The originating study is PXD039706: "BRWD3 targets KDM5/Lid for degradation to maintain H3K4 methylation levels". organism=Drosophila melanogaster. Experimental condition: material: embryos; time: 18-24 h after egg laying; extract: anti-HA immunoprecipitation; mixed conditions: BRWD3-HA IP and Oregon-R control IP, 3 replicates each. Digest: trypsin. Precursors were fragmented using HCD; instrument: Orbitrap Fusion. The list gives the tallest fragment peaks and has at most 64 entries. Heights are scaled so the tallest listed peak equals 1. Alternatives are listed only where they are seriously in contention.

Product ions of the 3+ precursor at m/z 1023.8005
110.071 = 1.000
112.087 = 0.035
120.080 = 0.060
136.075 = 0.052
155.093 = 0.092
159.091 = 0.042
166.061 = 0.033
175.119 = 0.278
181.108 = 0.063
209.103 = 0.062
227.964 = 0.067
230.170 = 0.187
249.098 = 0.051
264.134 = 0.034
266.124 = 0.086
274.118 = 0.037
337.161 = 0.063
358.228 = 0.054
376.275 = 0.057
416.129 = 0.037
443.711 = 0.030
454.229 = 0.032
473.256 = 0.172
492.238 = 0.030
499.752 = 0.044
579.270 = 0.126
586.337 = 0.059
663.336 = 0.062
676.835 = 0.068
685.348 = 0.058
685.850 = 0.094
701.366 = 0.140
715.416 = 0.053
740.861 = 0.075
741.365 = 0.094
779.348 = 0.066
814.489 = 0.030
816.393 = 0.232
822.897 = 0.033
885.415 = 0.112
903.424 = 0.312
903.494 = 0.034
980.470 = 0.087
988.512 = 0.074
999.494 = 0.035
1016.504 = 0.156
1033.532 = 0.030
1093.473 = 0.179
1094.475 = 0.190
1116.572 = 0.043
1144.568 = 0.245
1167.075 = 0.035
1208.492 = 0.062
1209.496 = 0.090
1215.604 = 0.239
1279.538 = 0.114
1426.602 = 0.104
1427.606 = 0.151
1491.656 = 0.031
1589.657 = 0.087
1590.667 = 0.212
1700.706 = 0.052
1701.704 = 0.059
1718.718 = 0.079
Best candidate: [+229.1629]-QDLDDSLQAHQYFADANEAESWMR - confident, 99%
Mods: a TMT 6/10/11-plex tag on the N-terminus; Error: +0.8 ppm; Cleavages seen: 19 of 23; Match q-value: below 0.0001
Assigned peaks: 110.071 [immonium H] | 112.087 [immonium R-NH3] | 120.080 [immonium F] | 136.075 [immonium Y] | 159.091 [immonium W] | 175.119 [y1] | 181.108 [internal-AH-CO] | 209.103 [internal-AH] | 230.170 [whole tag] | 266.124 [internal-HQ] | 274.118 [internal-SW] | 337.161 [internal-QAH] | 358.228 [b1] | 473.256 [b2] | 492.238 [y3] | 579.270 [y4] | 586.337 [b3] | 676.835 [b10^2] | 701.366 [b4] | 740.861 [b11^2] | 741.365 [b11^2 iso1] | 779.348 [y6] | 816.393 [b5] | 885.415 [b6-H2O] | 903.424 [b6] | 988.512 [a7] | 1016.504 [b7] | 1093.473 [y9] | 1094.475 [y9 iso1] | 1116.572 [a8] | 1144.568 [b8] | 1208.492 [y10] | 1209.496 [y10 iso1] | 1215.604 [b9] | 1279.538 [y11] | 1426.602 [y12] | 1427.606 [y12 iso1] | 1589.657 [y13] | 1700.706 [y14-NH3] | 1701.704 [y14-NH3 iso1]